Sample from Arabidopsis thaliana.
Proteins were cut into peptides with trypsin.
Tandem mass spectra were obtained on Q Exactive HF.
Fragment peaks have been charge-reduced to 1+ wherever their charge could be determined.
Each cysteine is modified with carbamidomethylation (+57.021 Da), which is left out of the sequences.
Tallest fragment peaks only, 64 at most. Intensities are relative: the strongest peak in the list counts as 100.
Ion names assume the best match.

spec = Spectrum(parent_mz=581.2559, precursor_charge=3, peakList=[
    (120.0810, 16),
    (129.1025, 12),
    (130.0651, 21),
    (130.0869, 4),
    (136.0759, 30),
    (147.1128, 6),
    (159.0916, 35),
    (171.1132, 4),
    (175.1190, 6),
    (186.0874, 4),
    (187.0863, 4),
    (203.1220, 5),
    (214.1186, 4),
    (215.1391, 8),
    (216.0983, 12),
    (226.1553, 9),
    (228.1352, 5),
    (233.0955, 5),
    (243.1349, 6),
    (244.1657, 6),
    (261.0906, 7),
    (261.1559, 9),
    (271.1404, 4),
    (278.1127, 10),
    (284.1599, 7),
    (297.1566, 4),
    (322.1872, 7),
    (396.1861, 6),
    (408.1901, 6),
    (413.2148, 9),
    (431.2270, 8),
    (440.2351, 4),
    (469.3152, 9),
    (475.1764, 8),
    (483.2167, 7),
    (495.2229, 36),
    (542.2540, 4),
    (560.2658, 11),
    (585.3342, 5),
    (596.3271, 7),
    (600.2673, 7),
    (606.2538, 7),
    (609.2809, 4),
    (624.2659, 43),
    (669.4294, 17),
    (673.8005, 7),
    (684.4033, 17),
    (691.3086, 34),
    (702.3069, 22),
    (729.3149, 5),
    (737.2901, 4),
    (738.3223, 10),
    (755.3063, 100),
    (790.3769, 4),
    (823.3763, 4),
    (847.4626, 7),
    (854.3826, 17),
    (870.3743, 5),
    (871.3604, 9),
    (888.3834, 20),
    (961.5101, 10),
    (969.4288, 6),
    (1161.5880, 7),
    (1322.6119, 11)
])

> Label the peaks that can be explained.
y1+ = 147.1128, y2+ = 261.1559, y3+ = 408.1901, y4+ = 495.2229, y5+ = 624.2659, y6+ = 755.3063, y7+ = 854.3826, b3+ = 228.1352, b5+ = 413.2148, b8+ = 702.3069, b9+ = 888.3834, y1-H2O+ = 129.1025, y1-NH3+ = 130.0869, y4-CH4SO+ = 431.2270, y5-CH4SO+ = 560.2658, y5-H2O+ = 606.2538, y6-CH4SO+ = 691.3086, y6-H2O+ = 737.2901, y7-CH4SO+ = 790.3769, b5-NH3+ = 396.1861, b6-NH3+ = 483.2167, b9-H2O+ = 870.3743, b9-NH3+ = 871.3604, int(NA) = 186.0874, int(VN) = 214.1186, int(ME-CO) = 233.0955, int(ME) = 261.0906, int(GVN) = 271.1404, imm. W = 159.0916

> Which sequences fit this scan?
AGVNASSDWVMESM(ox)NK (very high, 99%)